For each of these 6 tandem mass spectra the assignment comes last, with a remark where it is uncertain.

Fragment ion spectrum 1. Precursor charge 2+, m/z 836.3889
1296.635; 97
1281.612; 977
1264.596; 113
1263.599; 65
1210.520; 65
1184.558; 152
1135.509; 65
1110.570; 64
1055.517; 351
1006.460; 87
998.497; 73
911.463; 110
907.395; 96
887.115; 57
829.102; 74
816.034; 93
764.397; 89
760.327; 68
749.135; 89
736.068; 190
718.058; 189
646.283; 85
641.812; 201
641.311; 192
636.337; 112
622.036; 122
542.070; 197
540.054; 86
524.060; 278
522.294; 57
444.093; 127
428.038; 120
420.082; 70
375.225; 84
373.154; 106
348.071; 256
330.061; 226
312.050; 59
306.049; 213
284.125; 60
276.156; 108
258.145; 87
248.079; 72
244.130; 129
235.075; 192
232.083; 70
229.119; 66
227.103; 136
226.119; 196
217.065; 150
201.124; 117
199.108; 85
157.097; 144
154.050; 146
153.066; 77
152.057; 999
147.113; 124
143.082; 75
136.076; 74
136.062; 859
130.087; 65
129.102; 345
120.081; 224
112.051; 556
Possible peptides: {"(+42.01)-ISM(+15.99)PEGSFQNFVEK at M+1": "99%"}
Elemental formula: C74H111N17O25S
Calculated monoisotopic mass: 1669.7658 Da
Intensity explained: 35%
Stretches of unproven order: I1-M3
Interpreted peaks: imm(F) = 120.081 | y1-H2O = 129.102 | y1-NH3 = 130.087 | y1 = 147.113 | y2-H2O = 258.145 | y2 = 276.156 | internal PEG = 284.125 | y3 = 375.225 | y4 = 522.294 | y5 = 636.337 | y11^2+ = 641.311 | y11^2+ isotope = 641.812 | internal PEGSFQ = 646.283 | b7 = 760.327 | y6 = 764.397 | b8 = 907.395 | y7 = 911.463 | y8 = 998.497 | y9 = 1055.517 | y10 = 1184.558 | y11-H2O = 1263.599 | y11-NH3 = 1264.596 | y11 = 1281.612

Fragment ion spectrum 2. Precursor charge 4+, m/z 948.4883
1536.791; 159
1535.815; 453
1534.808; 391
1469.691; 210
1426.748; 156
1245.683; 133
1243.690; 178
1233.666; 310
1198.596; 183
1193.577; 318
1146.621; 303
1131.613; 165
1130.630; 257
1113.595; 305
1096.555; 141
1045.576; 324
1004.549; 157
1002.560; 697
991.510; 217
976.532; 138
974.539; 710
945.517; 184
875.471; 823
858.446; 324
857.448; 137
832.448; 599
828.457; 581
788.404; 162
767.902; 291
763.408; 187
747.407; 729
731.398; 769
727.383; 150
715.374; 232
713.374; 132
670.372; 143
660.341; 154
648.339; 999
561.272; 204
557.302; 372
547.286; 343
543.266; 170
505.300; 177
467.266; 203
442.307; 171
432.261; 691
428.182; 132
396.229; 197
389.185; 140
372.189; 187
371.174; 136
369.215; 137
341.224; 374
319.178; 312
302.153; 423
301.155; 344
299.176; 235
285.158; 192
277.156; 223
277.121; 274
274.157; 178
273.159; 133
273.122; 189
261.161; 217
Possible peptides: not identified

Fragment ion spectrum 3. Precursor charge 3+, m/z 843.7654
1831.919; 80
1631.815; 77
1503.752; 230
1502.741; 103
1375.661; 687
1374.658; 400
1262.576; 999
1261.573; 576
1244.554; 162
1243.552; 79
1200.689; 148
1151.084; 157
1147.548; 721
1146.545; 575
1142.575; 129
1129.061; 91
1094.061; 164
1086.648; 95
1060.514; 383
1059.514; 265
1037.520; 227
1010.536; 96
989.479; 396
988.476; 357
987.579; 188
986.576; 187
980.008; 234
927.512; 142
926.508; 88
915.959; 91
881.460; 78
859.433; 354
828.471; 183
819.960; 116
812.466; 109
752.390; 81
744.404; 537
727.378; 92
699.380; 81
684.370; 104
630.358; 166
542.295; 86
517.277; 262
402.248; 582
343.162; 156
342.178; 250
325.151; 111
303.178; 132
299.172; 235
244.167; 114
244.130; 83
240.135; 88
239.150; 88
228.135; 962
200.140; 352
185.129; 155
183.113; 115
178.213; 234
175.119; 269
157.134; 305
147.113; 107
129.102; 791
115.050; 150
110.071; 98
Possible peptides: {"(+42.01)-AINLDKAQQ(+0.98)KLDSAEDNLDVQR at M+2": "50%", "(+42.01)-AINLDKAQ(+0.98)QKLDSAEDNLDVQR at M+2": "35%", "(+42.01)-AIN(+0.98)LDKAQQKLDSAEDNLDVQR at M+2": "10%"}
These differ only in where the modification sits.
Interpreted peaks, taking the likeliest candidate: y1 = 175.119 | y2 = 303.178 | internal NLD = 343.162 | y3 = 402.248 | y4 = 517.277 | y5 = 630.358 | y6-NH3 = 727.378 | y6 = 744.404 | y7 = 859.433 | y16^2+ = 915.959 | y17^2+ = 980.008 | y8 = 988.476 | y8 isotope = 989.479 | y18^2+ = 1037.520 | y9 = 1059.514 | y9 isotope = 1060.514 | y19^2+ = 1094.061 | y20-NH3^2+ = 1142.575 | y10 = 1146.545 | y10 isotope = 1147.548 | y20^2+ = 1151.084 | y11-H2O = 1243.552 | y11-NH3 = 1244.554 | y11 = 1261.573 | y11 isotope = 1262.576 | y12 = 1374.658 | y12 isotope = 1375.661 | y13 = 1502.741 | y13 isotope = 1503.752 | y14 = 1631.815

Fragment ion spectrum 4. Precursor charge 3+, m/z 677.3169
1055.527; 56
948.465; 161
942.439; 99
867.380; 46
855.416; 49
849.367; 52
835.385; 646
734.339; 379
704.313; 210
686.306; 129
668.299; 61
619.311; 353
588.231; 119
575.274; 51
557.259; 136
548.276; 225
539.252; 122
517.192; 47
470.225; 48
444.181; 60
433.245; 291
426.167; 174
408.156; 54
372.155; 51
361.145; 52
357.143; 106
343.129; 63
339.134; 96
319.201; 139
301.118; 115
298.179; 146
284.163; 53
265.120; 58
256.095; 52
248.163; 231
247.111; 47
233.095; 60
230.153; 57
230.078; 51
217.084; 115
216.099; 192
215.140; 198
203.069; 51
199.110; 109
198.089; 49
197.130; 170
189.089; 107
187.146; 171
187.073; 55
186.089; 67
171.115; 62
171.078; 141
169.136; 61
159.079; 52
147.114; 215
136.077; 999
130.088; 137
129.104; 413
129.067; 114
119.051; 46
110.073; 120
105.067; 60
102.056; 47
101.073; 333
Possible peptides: {"SN(+0.98)GTTLEYSQITDADNATK": "99%"}
Elemental formula: C83H132N22O37
Calculated monoisotopic mass: 2028.9124 Da
Intensity explained: 76%
Stretches of unproven order: S1-N2, G3-L6, S9-Q10
Interpreted peaks: imm(Q) = 101.073 | imm(E) = 102.056 | y1-H2O = 129.104 | y1-NH3 = 130.088 | imm(Y) = 136.077 | y1 = 147.114 | internal GT = 159.079 | internal NA = 186.089 | internal DA = 187.073 | internal TL-CO = 187.146 | internal TD-CO = 189.089 | internal TL-H2O = 197.130 | internal SQ-H2O = 198.089 | b2 = 203.069 | internal TL = 215.140 | internal SQ = 216.099 | internal TD = 217.084 | internal DN = 230.078 | y2-H2O = 230.153 | y2 = 248.163 | internal ADN = 301.118 | y3 = 319.201 | b4-H2O = 343.129 | internal ADNA = 372.155 | y4 = 433.245 | b5-H2O = 444.181 | y5 = 548.276 | b6-H2O = 557.259 | b6 = 575.274 | y6 = 619.311 | b7-H2O = 686.306 | b7 = 704.313 | y7 = 734.339 | y8 = 835.385 | b8-H2O = 849.367 | b8 = 867.380 | y9 = 948.465

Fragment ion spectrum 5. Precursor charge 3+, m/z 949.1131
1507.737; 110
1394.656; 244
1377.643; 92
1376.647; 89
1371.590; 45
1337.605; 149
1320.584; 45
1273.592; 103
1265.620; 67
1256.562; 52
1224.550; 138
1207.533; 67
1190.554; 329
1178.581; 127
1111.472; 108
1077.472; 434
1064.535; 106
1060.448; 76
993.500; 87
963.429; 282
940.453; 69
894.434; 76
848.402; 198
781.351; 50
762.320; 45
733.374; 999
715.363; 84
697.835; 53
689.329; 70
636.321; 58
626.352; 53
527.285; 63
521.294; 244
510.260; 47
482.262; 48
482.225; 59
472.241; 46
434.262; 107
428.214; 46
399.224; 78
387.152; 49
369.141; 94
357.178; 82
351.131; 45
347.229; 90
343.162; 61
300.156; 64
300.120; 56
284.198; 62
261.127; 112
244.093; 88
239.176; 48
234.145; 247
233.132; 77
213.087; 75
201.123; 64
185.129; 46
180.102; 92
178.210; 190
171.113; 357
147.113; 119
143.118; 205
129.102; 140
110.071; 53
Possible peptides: {"VALDQVTEHANSELM(+15.99)LNDDPDSSISK at M+1": "99%"}
Elemental formula: C117H190N32O48S
Calculated monoisotopic mass: 2843.3131 Da
Intensity explained: 81%
Stretches of unproven order: V1-A2, T7-H9
Interpreted peaks: imm(H) = 110.071 | y1-H2O = 129.102 | a2 = 143.118 | y1 = 147.113 | b2 = 171.113 | internal AL = 185.129 | internal VT = 201.123 | internal DP = 213.087 | internal LM(+15.99)-CO = 233.132 | y2 = 234.145 | internal DQ = 244.093 | internal LM(+15.99) = 261.127 | b3 = 284.198 | internal PDS = 300.120 | internal ALD = 300.156 | internal DQV = 343.162 | y3 = 347.229 | internal LDQ = 357.178 | internal PDSS = 387.152 | b4 = 399.224 | internal ALDQ = 428.214 | y4 = 434.262 | b5-NH3 = 510.260 | y5 = 521.294 | b5 = 527.285 | b6 = 626.352 | y6 = 636.321 | b13^2+ = 697.835 | y7-H2O = 715.363 | y7 = 733.374 | y14-H2O^2+ = 781.351 | y8 = 848.402 | y9 = 963.429 | b9 = 993.500 | y10-NH3 = 1060.448 | b10 = 1064.535 | y10 = 1077.472 | b11 = 1178.581 | y11 = 1190.554 | b12 = 1265.620 | y12-CH4SO = 1273.592 | b13-H2O = 1376.647 | b13-NH3 = 1377.643 | b13 = 1394.656 | b14 = 1507.737

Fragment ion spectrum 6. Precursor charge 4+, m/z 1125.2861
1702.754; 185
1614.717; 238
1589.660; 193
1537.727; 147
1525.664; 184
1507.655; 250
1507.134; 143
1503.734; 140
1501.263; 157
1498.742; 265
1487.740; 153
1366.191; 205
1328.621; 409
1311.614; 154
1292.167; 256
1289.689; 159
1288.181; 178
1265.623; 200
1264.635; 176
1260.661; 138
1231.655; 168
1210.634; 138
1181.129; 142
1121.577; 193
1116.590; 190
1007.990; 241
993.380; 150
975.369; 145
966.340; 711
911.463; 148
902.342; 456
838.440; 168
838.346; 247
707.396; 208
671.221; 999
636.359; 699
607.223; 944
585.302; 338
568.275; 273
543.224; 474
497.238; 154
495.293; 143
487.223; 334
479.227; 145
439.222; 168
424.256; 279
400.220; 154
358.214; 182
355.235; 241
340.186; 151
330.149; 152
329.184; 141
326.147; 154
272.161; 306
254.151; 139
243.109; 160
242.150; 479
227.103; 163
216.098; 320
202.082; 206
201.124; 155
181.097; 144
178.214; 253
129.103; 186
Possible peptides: unknown

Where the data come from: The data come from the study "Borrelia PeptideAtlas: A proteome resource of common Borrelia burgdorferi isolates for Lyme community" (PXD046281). The sample derives from Borreliella burgdorferi.